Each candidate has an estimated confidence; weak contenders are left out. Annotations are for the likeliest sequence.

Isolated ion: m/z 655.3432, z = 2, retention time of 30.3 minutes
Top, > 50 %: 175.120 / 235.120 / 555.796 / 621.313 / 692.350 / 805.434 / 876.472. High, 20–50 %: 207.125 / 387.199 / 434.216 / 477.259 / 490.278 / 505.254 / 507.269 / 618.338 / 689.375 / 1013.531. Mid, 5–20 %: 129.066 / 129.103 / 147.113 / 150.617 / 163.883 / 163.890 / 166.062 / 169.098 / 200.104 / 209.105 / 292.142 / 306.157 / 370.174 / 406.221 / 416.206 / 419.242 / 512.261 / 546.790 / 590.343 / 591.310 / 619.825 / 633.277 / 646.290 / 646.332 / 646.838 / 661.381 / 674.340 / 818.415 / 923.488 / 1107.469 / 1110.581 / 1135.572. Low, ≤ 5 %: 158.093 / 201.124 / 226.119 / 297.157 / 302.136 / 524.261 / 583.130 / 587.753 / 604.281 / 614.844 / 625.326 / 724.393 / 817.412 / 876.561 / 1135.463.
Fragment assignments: 175.120 = y(1), 387.199 = y(3), 524.261 = y(4), 621.313 = y(5), 692.350 = y(6), 805.434 = y(7), 876.472 = y(8), 1013.531 = y(9), 507.269 = y(9)^2+, 1110.581 = y(10), 555.796 = y(10)^2+, 591.310 = y(11)^2+, 619.825 = y(12)^2+, 129.066 = b(2), 200.104 = b(3), 297.157 = b(4), 434.216 = b(5), 505.254 = b(6), 618.338 = b(7), 689.375 = b(8), 923.488 = b(10), 1135.572 = b(12), 158.093 = y(1)-NH3, 370.174 = y(3)-NH3, 604.281 = y(5)-NH3, 674.340 = y(6)-H2O, 546.790 = y(10)-H2O^2+, 416.206 = b(5)-H2O, 406.221 = a(5), 477.259 = a(6), 590.343 = a(7), 661.381 = a(8), 169.098 = int(AP), 207.125 = int(PH-CO), 209.105 = int(HA), 226.119 = int(GAP), 235.120 = int(PH), 306.157 = int(APH), 419.242 = int(PHAL), 490.278 = int(PHALA)
Suggested sequence: AGAPHALAPHPDR (firm, 99%)
Modified residues: none | Monoisotopic mass: 1308.6687 Da | Mass error: +2.4 ppm | Intensity explained: 85% | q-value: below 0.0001

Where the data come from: Derived from Homo sapiens. Sample conditions: strain: A375 melanoma cell line; material: cells; extract: streptavidin enrichment of biotinylated proteins. Protease: trypsin. The spectra come from Q Exactive, and fragmentation was by HCD.